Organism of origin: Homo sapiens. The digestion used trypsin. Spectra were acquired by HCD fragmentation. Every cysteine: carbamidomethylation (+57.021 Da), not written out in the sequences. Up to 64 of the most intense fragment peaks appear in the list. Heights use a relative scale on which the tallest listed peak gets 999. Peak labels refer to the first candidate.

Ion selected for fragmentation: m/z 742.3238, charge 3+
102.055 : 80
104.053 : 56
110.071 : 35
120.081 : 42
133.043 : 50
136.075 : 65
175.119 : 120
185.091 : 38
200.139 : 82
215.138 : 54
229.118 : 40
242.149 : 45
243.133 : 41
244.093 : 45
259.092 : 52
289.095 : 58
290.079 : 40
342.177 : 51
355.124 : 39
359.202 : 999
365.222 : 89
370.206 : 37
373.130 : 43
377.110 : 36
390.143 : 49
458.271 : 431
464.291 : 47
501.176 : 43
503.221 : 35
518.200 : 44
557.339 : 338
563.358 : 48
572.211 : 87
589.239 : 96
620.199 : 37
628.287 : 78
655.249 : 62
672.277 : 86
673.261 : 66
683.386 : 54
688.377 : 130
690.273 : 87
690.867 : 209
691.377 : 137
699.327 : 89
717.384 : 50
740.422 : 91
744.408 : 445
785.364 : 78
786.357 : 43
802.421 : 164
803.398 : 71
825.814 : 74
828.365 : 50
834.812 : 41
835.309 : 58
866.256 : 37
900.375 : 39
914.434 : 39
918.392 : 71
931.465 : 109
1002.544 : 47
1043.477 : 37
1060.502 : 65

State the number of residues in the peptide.
Number of residues: 19.

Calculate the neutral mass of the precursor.
From (m/z − 1.00728) × 3 we get 2223.950 Da.

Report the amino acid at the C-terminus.
Arginine, written R.

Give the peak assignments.
359.202 [y3] | 458.271 [y4] | 557.339 [y5] | 802.421 [y7] | 688.377 [y6] | 175.119 [y1] | 931.465 [y8] | 589.239 [b5] | 572.211 [b5-NH3] | 672.277 [b6-H2O] | 102.055 [E immonium] | 785.364 [b7-H2O] | 918.392 [b8] | 673.261 [b6-NH3] | 1060.502 [y9] | 289.095 [b2] | 104.053 [M immonium] | 215.138 [TL internal] | 259.092 [EE internal] | 342.177 [y3-NH3] | 133.043 [C(cam) immonium] | 390.143 [b3] | 244.093 [EN internal] | 518.200 [b4] | 501.176 [b4-NH3] | 229.118 [LD internal] | 290.079 [CE internal] | 914.434 [y8-NH3] | 185.091 [PS internal] | 1043.477 [y9-NH3] | 377.110 [SCE internal]

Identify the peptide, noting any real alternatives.
QCTQATLDSCEENMVVPSR (prob. 0.99)

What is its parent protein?
Mitotic checkpoint serine/threonine-protein kinase BUB1 (BUB1, O43683), residues 632 to 650.

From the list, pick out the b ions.
b2, b3, b4, b5 and b8.